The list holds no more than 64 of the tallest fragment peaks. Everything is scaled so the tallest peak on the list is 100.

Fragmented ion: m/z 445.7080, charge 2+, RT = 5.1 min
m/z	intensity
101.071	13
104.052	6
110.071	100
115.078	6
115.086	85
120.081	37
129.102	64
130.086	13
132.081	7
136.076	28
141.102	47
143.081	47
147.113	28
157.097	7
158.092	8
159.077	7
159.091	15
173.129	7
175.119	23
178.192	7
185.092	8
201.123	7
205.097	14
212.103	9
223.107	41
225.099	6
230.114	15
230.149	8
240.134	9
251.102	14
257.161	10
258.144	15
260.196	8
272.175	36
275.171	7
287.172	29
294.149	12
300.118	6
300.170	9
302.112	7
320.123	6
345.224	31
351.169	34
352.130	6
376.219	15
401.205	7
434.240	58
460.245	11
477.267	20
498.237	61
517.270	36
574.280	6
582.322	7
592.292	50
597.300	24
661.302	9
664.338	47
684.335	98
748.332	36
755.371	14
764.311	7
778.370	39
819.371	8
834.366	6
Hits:
  AASYFGM[+15.9949]K, secure, 99%
PTMs: oxidation on M7
Formula: C40H59N9O12S
Monoisotopic mass: 889.4004 Da
Precursor mass error: +1.2 ppm
Matched intensity: 50%
Backbone bonds with an ion: 7 of 7
Labelled peaks:
* 147.113 = y1
* 294.149 = y2
* 351.169 = y3
* 498.237 = y4
* 661.302 = y5
* 748.332 = y6
* 819.371 = y7
* 143.081 = b2
* 230.114 = b3
* 129.102 = y1-H2O
* 130.086 = y1-NH3
* 230.149 = y2-CH4SO
* 287.172 = y3-CH4SO
* 434.240 = y4-CH4SO
* 597.300 = y5-CH4SO
* 684.335 = y6-CH4SO
* 755.371 = y7-CH4SO
* 212.103 = b3-H2O
* 115.086 = a2
* 352.130 = int. FGM[+15.9949]
* 104.052 = imm M
* 120.081 = imm F
* 136.076 = imm Y

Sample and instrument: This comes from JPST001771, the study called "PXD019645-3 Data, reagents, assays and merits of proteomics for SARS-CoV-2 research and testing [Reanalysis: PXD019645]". The study provides deep proteomes of cell line models used in SARS-CoV-2 research (Calu-3, Caco-2, ACE2-transfected A549, Vero E6) and follows proteome changes upon SARS-CoV-2 infection of Vero E6 cells. It also builds spectral libraries for DIA and PRM assays of viral proteins. Experimental condition: material: cells. Cleavage enzyme: trypsin. Instrument for these spectra: Orbitrap Fusion Lumos.